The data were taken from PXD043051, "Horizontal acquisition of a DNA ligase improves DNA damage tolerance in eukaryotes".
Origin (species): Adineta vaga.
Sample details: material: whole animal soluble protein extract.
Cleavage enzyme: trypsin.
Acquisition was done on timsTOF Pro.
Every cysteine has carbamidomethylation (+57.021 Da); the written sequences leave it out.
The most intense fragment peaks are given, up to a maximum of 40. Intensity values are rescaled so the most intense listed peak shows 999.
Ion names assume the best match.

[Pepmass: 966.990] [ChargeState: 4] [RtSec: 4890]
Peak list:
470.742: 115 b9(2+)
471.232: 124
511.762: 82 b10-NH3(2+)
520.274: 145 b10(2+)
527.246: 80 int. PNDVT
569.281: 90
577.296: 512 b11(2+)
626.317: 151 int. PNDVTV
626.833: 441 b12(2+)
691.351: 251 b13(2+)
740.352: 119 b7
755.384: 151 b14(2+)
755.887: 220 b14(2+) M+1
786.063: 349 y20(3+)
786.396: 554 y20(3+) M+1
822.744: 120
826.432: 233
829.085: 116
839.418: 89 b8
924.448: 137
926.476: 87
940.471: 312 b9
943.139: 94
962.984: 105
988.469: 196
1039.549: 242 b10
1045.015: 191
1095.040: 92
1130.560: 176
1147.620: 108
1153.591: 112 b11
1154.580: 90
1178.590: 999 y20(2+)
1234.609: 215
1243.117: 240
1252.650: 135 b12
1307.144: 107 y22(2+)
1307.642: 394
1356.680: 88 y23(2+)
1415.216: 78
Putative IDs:
1. VEGKPNDVTVNVEQPATLECTFSGFPKPEITWFK	about even
Measured neutral mass: 3863.931 Da